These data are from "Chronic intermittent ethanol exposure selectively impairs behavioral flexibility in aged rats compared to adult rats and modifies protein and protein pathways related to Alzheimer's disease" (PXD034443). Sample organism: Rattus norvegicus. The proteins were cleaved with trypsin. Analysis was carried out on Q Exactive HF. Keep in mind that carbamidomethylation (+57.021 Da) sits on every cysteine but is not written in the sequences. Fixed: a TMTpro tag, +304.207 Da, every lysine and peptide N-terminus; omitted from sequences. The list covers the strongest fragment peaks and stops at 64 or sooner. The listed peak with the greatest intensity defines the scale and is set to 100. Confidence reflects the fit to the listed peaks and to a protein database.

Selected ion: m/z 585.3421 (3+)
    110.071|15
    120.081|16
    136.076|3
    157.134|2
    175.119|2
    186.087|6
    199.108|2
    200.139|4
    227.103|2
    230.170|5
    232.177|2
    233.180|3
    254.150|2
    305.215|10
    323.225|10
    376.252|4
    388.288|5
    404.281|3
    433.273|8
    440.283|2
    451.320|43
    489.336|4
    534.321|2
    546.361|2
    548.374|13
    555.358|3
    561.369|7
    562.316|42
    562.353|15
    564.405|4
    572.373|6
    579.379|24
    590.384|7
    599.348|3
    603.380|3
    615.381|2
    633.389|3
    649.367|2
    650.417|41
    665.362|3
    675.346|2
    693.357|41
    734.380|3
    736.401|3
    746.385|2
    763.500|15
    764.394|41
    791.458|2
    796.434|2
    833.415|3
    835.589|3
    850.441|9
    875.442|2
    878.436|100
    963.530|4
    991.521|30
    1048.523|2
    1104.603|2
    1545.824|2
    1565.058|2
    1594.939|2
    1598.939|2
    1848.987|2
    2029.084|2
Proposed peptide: QEMANILAQK
Est. probability: 99%
Molecular formula: C64[13C]14H134N16[15N]4O22S | Error: -0.5 ppm | Cleavages seen: 9 of 9 | Source protein: Engulfment and cell motility 1 (Elmo1, D3ZY46) | Organism: Rattus norvegicus | Measured neutral mass: 1753.004 Da | Order not shown by the fragments: none
Fragment assignments: 186.09: internal AN; 305.22: whole tag; 433.27: b1; 451.32: y1; 534.32: a2; 561.37: y2-18; 562.32: b2; 562.35: y2-17; 579.38: y2; 633.39: y3-17; 650.42: y3; 665.36: a3; 675.35: b3-18; 693.36: b3; 736.40: a4; 746.39: b4-18; 763.50: y4; 764.39: b4; 850.44: a5; 878.44: b5; 963.53: a6; 991.52: b6; 1104.60: b7